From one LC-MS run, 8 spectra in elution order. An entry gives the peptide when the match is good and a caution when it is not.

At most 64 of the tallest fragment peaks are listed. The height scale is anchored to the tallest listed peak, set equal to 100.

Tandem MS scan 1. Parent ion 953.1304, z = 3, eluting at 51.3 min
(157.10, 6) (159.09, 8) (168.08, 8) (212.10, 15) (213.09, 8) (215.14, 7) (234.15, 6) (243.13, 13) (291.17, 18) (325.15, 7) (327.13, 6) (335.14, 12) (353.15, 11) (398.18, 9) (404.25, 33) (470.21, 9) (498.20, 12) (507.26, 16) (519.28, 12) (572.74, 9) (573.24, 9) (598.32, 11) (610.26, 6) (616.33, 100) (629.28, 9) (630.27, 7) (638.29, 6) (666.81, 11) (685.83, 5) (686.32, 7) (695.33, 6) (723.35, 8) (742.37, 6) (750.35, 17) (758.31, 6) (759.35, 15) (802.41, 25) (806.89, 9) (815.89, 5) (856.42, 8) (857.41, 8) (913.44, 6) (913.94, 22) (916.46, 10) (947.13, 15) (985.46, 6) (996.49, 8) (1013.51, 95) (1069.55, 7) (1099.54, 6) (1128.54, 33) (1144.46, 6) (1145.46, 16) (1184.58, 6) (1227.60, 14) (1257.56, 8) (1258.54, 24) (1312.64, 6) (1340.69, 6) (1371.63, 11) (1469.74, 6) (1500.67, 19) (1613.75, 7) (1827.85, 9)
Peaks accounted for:
- Imm-W, 159.09
- b(2)-18, 168.08
- int(PN), 212.10
- int(DP), 213.09
- int(IE-28), 215.14
- y(2), 234.15
- int(IE), 243.13
- y(3), 291.17
- int(DPN), 327.13
- b(4)-17, 353.15
- int(PNW), 398.18
- y(4), 404.25
- y(9)^2, 507.26
- y(5), 519.28
- b(10)-18^2, 572.74
- b(10)-17^2, 573.24
- y(6)-18, 598.32
- int(PNWPD), 610.26
- y(6), 616.33
- b(11)-18^2, 629.28
- b(11)^2, 638.29
- b(12)-18^2, 685.83
- b(12)-17^2, 686.32
- int(PNWPDL), 723.35
- b(13)-18^2, 750.35
- b(7)-18, 758.31
- b(13)^2, 759.35
- y(7), 802.41
- b(14)-18^2, 806.89
- b(14)^2, 815.89
- b(15)-18^2, 856.42
- b(16)-18^2, 913.94
- y(8), 916.46
- parent-18^3, 947.13
- y(9)-17, 996.49
- y(9), 1013.51
- y(10), 1128.54
- b(10)-18, 1144.46
- b(10)-17, 1145.46
- y(11), 1227.60
- b(11)-18, 1257.56
- b(11)-17, 1258.54
- y(12), 1340.69
- b(12)-17, 1371.63
- y(13), 1469.74
- b(13)-17, 1500.67
- b(14)-17, 1613.75
- b(16)-17, 1827.85
Leading candidate: QGPSYQN[+0.9840]DRDLIELVDPNWPDLGSK (prob. 0.65) / QGPSYQ[+0.9840]NDRDLIELVDPNWPDLGSK (prob. 0.20) / QGPSYQNDR[+0.9840]DLIELVDPNWPDLGSK (prob. 0.10)
The doubt is over which residue is modified.

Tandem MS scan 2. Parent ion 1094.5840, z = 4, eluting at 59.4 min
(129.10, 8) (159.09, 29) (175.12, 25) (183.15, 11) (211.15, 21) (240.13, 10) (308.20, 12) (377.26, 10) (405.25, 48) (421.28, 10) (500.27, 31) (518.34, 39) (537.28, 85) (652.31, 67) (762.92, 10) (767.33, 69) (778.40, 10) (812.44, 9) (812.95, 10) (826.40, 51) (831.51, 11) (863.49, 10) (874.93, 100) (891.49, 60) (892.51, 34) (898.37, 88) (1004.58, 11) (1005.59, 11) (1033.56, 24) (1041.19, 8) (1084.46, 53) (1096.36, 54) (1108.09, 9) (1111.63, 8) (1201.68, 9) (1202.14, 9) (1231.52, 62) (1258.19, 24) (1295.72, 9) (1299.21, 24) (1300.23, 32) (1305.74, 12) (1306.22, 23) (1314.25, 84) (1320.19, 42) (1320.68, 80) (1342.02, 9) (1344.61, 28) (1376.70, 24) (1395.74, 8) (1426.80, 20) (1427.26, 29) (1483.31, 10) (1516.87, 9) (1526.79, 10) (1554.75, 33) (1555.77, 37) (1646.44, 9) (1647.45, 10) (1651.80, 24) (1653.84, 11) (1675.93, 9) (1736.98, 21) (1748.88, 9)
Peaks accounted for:
- Imm-W, 159.09
- y(1), 175.12
- int(PI-28), 183.15
- int(PI), 211.15
- b(2)-18, 240.13
- int(PPI), 308.20
- int(LPPP), 405.25
- int(PPII), 421.28
- b(4), 500.27
- int(PPPII), 518.34
- y(4), 537.28
- y(5), 652.31
- b(14)^2, 762.92
- y(6), 767.33
- b(15)^2, 812.44
- b(15)^2 isotope, 812.95
- y(13)^2, 826.40
- y(14)^2, 874.93
- y(7), 898.37
- y(8), 1084.46
- y(9), 1231.52
- b(24)-17^2, 1305.74
- b(24)^2, 1314.25
- y(22)^2, 1320.19
- y(22)^2 isotope, 1320.68
- y(10), 1344.61
- y(23)^2, 1376.70
- y(12), 1554.75
- y(12) isotope, 1555.77
- b(30)^2, 1646.44
- y(13), 1651.80
- y(29)-17^2, 1653.84
- b(16), 1736.98
Leading candidate: EKLEPITLQSGQSLVLPC[+57.0215]RPPIGLPPPIIFWMDN[+0.9840]SFQR (prob. 0.85)
Modified residues: carbamidomethylation on C18 and deamidation on N34
Mass error: +3.7 ppm

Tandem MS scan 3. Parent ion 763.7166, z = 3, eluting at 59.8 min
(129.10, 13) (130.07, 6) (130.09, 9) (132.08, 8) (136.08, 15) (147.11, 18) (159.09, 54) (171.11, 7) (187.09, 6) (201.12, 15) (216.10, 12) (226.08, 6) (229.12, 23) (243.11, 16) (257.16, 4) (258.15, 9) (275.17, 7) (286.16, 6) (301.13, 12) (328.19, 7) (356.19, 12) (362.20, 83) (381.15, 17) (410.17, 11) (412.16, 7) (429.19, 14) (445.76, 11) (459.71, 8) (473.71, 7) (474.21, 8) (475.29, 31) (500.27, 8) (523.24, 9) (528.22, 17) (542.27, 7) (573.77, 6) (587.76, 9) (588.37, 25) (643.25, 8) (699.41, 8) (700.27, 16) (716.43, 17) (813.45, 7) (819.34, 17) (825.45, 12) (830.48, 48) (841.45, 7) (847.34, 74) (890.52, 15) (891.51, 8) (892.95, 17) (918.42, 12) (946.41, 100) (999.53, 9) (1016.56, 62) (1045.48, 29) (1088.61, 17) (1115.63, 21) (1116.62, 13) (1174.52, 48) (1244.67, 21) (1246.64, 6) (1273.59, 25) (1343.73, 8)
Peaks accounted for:
- y(1)-18, 129.10
- y(1)-17, 130.09
- y(1), 147.11
- Imm-W, 159.09
- int(LS), 201.12
- a(2), 216.10
- b(2)-18, 226.08
- int(VE), 229.12
- int(NQ), 243.11
- y(2)-18, 257.16
- y(2)-17, 258.15
- y(2), 275.17
- int(VW), 286.16
- int(WN), 301.13
- int(VVE), 328.19
- int(NQL), 356.19
- y(3), 362.20
- b(3), 381.15
- int(WNQ), 429.19
- b(8)^2, 473.71
- b(8)^2 isotope, 474.21
- y(4), 475.29
- y(8)-17^2, 500.27
- b(9)^2, 523.24
- b(4), 528.22
- int(WNQL), 542.27
- b(10)^2, 587.76
- y(5), 588.37
- b(5), 643.25
- y(6)-17, 699.41
- b(6), 700.27
- y(6), 716.43
- y(7)-17, 813.45
- y(7), 830.48
- b(7), 847.34
- a(8), 918.42
- b(8), 946.41
- y(8)-17, 999.53
- y(8), 1016.56
- b(9), 1045.48
- y(9), 1115.63
- b(10), 1174.52
- y(10), 1244.67
- b(11), 1273.59
- y(11), 1343.73
Leading candidate: N[+0.9840]QHFDGFVVEVWNQLLSQK (prob. 0.60) / NQ[+0.9840]HFDGFVVEVWNQLLSQK (prob. 0.15)
The doubt is over which residue is modified.

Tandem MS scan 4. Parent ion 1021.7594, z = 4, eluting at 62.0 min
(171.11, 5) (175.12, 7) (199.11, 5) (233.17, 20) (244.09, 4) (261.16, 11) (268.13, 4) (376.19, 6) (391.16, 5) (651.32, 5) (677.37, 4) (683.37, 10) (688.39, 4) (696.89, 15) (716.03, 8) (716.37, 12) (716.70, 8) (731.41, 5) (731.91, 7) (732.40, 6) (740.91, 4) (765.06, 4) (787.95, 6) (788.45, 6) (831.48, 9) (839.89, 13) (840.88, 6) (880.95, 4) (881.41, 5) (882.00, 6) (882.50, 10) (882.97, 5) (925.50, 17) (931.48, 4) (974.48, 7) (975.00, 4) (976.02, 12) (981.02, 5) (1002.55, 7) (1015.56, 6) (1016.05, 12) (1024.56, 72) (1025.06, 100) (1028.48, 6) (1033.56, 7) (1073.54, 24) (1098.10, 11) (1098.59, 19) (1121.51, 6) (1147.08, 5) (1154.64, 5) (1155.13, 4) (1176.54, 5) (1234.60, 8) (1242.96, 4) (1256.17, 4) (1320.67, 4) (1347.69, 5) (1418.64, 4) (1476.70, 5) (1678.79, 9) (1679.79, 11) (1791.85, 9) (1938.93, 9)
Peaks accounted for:
- int(PT-28), 171.11
- y(1), 175.12
- int(PT), 199.11
- a(2), 233.17
- int(DQ), 244.09
- b(2), 261.16
- b(3), 376.19
- int(FDQ), 391.16
- b(5), 651.32
- y(11)^2, 696.89
- y(18)^3, 716.03
- y(18)^3 isotope, 716.37
- y(12)-98^2, 731.41
- y(19)^3, 765.06
- y(13)-98^2, 787.95
- y(13)-98^2 isotope, 788.45
- b(14)^2, 839.89
- y(15)-98^2, 882.00
- y(15)-98^2 isotope, 882.50
- y(16)-98^2, 925.50
- y(17)-98^2, 976.02
- y(18)-98^2, 1024.56
- y(18)-98^2 isotope, 1025.06
- y(18)^2, 1073.54
- y(19)-98^2, 1098.10
- b(9), 1121.51
- y(19)^2, 1147.08
- y(20)-98^2, 1154.64
- b(10), 1234.60
- b(11), 1347.69
- b(14), 1678.79
- b(14) isotope, 1679.79
- b(15), 1791.85
- b(16), 1938.93
Leading candidate: LFDQFFGEHLLESDLFPTSTSLS[+79.9663]PFYLRPPSFLR (prob. 0.98)
Modified residues: phosphorylation on S23
Mass error: +5.5 ppm

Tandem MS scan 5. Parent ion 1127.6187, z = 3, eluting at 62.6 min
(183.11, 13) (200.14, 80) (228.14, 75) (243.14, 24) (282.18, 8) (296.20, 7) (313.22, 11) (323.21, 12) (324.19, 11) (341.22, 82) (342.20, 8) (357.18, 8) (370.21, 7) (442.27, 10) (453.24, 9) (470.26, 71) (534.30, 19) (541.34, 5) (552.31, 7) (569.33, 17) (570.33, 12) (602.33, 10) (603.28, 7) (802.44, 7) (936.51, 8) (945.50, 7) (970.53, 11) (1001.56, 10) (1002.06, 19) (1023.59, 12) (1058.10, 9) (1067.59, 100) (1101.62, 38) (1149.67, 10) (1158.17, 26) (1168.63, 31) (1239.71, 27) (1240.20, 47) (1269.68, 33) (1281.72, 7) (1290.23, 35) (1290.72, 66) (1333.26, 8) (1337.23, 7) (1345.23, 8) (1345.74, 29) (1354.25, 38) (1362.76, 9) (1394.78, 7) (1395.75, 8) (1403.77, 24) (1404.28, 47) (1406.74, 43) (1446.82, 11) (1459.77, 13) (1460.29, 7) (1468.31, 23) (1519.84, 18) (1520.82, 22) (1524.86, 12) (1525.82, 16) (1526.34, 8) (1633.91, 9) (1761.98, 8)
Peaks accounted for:
- a(2), 200.14
- b(2), 228.14
- a(3), 313.22
- b(3)-18, 323.21
- b(3)-17, 324.19
- b(3), 341.22
- int(LEV), 342.20
- int(EVQ), 357.18
- int(LQQ), 370.21
- a(4), 442.27
- b(4)-17, 453.24
- b(4), 470.26
- a(5), 541.34
- b(5)-17, 552.31
- b(5), 569.33
- y(20)-18^2, 1101.62
- y(27)^2, 1520.82
- y(29)^2, 1633.91
Leading candidate: NLLEVQTYISILQQIIH[+57.0215]TTPPASIVTSGMR (prob. 0.20) / NLLEVQTYISILQQIIHTTPPASIVTSGM[+57.0215]R (prob. 0.05)
The doubt is over which residue is modified.

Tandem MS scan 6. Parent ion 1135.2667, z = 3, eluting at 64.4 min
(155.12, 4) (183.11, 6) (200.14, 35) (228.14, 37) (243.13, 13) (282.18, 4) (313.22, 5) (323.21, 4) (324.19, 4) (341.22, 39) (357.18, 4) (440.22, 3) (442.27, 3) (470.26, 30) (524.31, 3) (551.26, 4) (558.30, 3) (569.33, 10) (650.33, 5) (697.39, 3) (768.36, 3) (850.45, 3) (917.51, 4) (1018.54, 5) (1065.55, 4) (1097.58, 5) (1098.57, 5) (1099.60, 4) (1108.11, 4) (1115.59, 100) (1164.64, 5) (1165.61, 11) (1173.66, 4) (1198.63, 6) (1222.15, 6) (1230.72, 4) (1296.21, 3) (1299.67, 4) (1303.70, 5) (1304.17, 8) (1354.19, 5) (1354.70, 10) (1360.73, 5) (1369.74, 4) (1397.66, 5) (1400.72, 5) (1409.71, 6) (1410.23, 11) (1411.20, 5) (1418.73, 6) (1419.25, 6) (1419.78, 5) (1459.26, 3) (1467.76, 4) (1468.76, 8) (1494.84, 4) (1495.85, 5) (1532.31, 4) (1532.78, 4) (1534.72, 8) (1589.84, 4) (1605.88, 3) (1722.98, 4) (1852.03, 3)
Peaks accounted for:
- a(2), 200.14
- b(2), 228.14
- int(LE), 243.13
- a(3), 313.22
- b(3)-18, 323.21
- b(3)-17, 324.19
- b(3), 341.22
- int(EVQ), 357.18
- a(4), 442.27
- b(4), 470.26
- y(5), 551.26
- y(11)^2, 558.30
- b(5), 569.33
- y(6), 650.33
- b(6), 697.39
- y(8), 850.45
- y(10), 1018.54
- y(19)^2, 1065.55
- y(11)-18, 1097.58
- y(11)-17, 1098.57
- y(11), 1115.59
- y(21)^2, 1165.61
- y(12)-98, 1198.63
- y(22)^2, 1222.15
- y(13)-98, 1299.67
- y(24)^2, 1354.19
- y(24)^2 isotope, 1354.70
- y(13), 1397.66
- y(25)-17^2, 1409.71
- y(26)-17^2, 1459.26
- y(26)^2, 1467.76
- y(27)^2, 1532.31
- y(14), 1534.72
Leading candidate: NLLEVQTYISILQQIIHTT[+79.9663]PPASIVTSGMR (prob. 0.95)
Modified residues: phosphorylation on T19
Mass error: +4.7 ppm

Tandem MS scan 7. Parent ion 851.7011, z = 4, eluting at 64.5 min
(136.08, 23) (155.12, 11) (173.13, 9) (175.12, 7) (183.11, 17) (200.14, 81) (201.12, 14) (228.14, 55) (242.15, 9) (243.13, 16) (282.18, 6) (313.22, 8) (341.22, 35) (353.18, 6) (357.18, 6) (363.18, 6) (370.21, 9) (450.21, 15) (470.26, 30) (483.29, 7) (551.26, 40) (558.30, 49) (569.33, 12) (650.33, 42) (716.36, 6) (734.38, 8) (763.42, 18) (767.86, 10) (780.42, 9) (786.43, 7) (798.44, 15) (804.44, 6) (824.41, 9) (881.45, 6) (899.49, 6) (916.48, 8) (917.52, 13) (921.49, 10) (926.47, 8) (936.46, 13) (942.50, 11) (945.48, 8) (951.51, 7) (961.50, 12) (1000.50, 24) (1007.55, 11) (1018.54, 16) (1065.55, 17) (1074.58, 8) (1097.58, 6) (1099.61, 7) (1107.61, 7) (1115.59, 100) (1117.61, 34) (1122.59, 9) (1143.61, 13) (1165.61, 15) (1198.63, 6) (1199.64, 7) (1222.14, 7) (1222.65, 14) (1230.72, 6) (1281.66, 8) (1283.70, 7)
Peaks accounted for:
- Imm-Y, 136.08
- int(IS-28), 173.13
- y(1), 175.12
- int(IS-18), 183.11
- a(2), 200.14
- int(IS), 201.12
- b(2), 228.14
- int(LQ), 242.15
- int(LE), 243.13
- a(3), 313.22
- b(3), 341.22
- int(PPAS), 353.18
- int(EVQ), 357.18
- y(3), 363.18
- int(LQQ), 370.21
- y(4), 450.21
- b(4), 470.26
- int(ILQQ), 483.29
- y(5), 551.26
- y(11)^2, 558.30
- b(5), 569.33
- y(6), 650.33
- y(7), 763.42
- y(14)^2, 767.86
- b(7)-18, 780.42
- b(7), 798.44
- y(15)^2, 824.41
- y(9), 921.49
- y(17)-17^2, 936.46
- b(8), 961.50
- y(18)-17^2, 1000.50
- y(10), 1018.54
- y(19)^2, 1065.55
- b(9), 1074.58
- y(11)-18, 1097.58
- y(11), 1115.59
- b(10)-18, 1143.61
- y(21)^2, 1165.61
- y(12)-98, 1198.63
- y(22)^2, 1222.14
- y(22)^2 isotope, 1222.65
Leading candidate: NLLEVQTYISILQQIIHTT[+79.9663]PPASIVTSGMR (prob. 0.90) / NLLEVQTYISILQQIIHT[+79.9663]TPPASIVTSGMR (prob. 0.05)
The doubt is over which residue is modified.
Modified residues: phosphorylation on T19
Mass error: +3.8 ppm

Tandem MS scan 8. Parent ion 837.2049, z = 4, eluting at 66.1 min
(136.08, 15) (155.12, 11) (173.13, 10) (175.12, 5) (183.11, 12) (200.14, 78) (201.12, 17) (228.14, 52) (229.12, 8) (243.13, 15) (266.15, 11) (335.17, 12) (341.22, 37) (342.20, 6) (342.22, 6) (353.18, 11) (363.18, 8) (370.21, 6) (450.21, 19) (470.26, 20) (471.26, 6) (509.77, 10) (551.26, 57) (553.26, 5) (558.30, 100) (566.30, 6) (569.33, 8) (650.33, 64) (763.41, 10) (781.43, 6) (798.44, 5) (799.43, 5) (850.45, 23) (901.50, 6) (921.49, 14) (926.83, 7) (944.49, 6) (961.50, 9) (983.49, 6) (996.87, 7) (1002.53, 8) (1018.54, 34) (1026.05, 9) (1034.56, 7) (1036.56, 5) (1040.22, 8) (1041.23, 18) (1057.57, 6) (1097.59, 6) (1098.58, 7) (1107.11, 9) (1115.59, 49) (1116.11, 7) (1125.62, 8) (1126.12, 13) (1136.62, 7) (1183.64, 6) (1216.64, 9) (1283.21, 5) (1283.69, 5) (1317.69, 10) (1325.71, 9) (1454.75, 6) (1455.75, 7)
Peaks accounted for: nothing assigned
Leading candidate: none found

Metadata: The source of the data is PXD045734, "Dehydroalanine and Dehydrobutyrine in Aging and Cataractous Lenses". This one is from Homo sapiens. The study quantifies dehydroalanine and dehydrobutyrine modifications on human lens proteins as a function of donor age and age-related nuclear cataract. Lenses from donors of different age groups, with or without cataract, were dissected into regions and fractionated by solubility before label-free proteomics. Experimental condition: material: lens fiber cells; extract: urea-insoluble fraction; lens region: outer nucleus. Enzyme used for proteolysis: trypsin. Precursors were fragmented using HCD; instrument: Q Exactive.